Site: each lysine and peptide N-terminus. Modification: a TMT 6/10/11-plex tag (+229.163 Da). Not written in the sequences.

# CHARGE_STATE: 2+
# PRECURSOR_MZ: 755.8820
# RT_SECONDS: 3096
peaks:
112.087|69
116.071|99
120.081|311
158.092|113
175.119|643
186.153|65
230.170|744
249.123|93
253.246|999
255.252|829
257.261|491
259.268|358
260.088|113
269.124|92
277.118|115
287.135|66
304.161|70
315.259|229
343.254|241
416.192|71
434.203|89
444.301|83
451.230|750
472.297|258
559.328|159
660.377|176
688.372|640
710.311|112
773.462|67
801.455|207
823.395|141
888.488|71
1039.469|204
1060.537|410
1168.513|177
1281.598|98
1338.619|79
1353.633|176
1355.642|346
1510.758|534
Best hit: LESEISGDFER
Posterior probability: 0.80
Runners-up: LESELSGDFER (0.20)
The sequence fits with Ile and with Leu.
Measured neutral mass: 1509.749 Da
Explained peaks (top candidate):
112.087 → immonium R-NH3
120.081 → immonium F
158.092 → y1-NH3
175.119 → y1
230.170 → tag ion
249.123 → internal FE-CO
260.088 → internal SGD
277.118 → internal FE
287.135 → y2-NH3
304.161 → y2
315.259 → a1
343.254 → b1
434.203 → y3-NH3
444.301 → a2
451.230 → y3
472.297 → b2
559.328 → b3
660.377 → a4
688.372 → b4
710.311 → y6
773.462 → a5
801.455 → b5
823.395 → y7
888.488 → b6
1039.469 → y9
1060.537 → b8
1168.513 → y10
1510.758 → precursor

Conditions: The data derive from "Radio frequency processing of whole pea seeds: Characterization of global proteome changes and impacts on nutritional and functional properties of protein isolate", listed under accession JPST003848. Species sampled: Lathyrus oleraceus subsp. oleraceus. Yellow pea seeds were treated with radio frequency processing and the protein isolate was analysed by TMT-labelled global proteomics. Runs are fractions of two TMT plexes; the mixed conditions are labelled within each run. Conditions of this sample: material: seed protein isolate. The digest was prepared with trypsin. The mass spectrometer was Q Exactive.